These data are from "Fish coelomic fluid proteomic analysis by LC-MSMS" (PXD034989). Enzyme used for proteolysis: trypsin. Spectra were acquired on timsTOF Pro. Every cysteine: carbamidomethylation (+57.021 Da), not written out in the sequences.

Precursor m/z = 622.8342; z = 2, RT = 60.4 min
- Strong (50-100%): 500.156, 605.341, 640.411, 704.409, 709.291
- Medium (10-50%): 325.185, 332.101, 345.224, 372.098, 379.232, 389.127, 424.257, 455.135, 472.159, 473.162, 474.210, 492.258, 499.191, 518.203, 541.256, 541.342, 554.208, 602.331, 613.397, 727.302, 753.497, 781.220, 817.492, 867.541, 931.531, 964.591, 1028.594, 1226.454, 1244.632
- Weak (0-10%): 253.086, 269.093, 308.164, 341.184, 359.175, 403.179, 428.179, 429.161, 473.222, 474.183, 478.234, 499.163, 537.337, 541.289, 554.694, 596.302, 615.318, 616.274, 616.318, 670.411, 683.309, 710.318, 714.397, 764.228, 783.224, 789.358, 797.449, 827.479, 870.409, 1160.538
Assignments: 345.224 = y3 | 492.258 = y4 | 605.341 = y5 | 704.409 = y6 | 817.492 = y7 | 931.531 = y8 | 1028.594 = y9 | 428.179 = b4 | 541.256 = b5 | 541.342 = y5-CH4SO | 640.411 = y6-CH4SO | 753.497 = y7-CH4SO | 867.541 = y8-CH4SO | 964.591 = y9-CH4SO | 325.185 = PNI internal | 537.337 = PNIVL internal
Best hit: TDPNIVLM(+15.99)LGR
Confidence: confident, 99%
Close rivals: n/a
Modifications: oxidation on M8
Formula: C53H93N15O17S
Calculated monoisotopic mass: 1243.6595 Da
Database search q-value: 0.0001
Precursor neutral mass: 1243.654 Da